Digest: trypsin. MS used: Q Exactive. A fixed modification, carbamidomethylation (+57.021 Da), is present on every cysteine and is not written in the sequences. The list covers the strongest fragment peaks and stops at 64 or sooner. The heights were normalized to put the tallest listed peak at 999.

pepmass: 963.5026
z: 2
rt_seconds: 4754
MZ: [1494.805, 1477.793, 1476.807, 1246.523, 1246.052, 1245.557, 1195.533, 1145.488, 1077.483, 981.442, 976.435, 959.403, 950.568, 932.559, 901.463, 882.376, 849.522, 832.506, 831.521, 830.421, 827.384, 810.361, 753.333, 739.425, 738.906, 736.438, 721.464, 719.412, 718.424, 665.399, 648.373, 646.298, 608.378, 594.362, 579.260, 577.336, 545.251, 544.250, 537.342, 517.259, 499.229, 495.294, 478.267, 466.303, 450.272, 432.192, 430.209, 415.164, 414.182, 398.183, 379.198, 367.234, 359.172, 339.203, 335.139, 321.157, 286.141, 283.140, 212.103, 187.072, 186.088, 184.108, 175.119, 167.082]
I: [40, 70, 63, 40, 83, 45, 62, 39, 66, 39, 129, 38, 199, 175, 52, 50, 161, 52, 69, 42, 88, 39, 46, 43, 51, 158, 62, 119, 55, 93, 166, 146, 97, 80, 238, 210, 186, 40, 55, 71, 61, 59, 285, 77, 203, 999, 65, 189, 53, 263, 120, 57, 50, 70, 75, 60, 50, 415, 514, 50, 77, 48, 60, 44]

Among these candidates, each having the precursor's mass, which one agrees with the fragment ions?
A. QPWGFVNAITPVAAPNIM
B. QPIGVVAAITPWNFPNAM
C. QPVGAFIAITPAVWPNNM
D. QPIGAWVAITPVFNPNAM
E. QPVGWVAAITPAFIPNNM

Answer: B
Ion matches (b and y): 0 for A, 13 for B, 0 for C, 4 for D and 0 for E.

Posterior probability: 0.99
Assignments: {"y3": 335.139, "y4": 432.192, "y5": 579.260, "y8": 976.435, "y9": 1077.483, "b3": 339.203, "b5": 495.294, "b6": 594.362, "b7": 665.399, "b8": 736.438, "b9": 849.522, "b10": 950.568, "b14": 1494.805, "y4-H2O": 414.182, "y4-NH3": 415.164, "y8-NH3": 959.403, "b4-NH3": 379.198, "b5-NH3": 478.267, "b6-NH3": 577.336, "b7-NH3": 648.373, "b8-H2O": 718.424, "b8-NH3": 719.412, "b10-H2O": 932.559, "b14-H2O": 1476.807, "b14-NH3": 1477.793, "internal PN-CO": 184.108, "internal NA": 186.088, "internal PN": 212.103, "internal PNA": 283.140, "internal NFP": 359.172, "internal PIGV": 367.234, "internal PWN": 398.183, "internal FPNA": 430.209, "internal PIGVV": 466.303, "internal TPWN": 499.229, "internal PIGVVA": 537.342, "internal PWNF": 545.251}